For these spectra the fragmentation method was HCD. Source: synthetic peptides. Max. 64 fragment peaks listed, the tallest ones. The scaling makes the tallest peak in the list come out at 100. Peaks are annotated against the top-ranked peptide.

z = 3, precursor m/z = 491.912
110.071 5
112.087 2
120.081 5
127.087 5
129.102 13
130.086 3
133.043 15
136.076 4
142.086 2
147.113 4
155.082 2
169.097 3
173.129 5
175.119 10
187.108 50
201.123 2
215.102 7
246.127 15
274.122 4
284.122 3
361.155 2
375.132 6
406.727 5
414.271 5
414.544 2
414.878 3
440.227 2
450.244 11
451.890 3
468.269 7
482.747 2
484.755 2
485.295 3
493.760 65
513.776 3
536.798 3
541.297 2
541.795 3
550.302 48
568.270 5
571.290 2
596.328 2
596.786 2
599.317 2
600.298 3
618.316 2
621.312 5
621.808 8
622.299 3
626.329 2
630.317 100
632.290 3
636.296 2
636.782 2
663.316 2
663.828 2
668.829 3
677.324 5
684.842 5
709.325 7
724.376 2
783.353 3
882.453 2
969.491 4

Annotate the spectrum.
175.12 -> y1, 485.30 -> y4, 406.73 -> y7(2+), 450.24 -> y8(2+), 493.76 -> y9(2+), 550.30 -> y10(2+), 630.32 -> y11(2+), 215.10 -> b2, 375.13 -> b3, 468.27 -> y4-NH3, 596.33 -> y5-NH3, 882.45 -> y8-NH3, 969.49 -> y9-NH3, 484.76 -> y9-H2O(2+), 541.30 -> y10-H2O(2+), 621.31 -> y11-H2O(2+), 621.81 -> y11-NH3(2+), 187.11 -> a2, 127.09 -> int. PG-CO, 155.08 -> int. PG, 173.13 -> int. LS-CO, 201.12 -> int. LS, 246.13 -> int. C[Carbamidomethyl]L-CO, 274.12 -> int. C[Carbamidomethyl]L, 361.16 -> int. C[Carbamidomethyl]LS, 112.09 -> imm R-NH3, 133.04 -> imm C(cam)

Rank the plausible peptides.
* DVC[Carbamidomethyl]LSSAQQPGRR: 0.99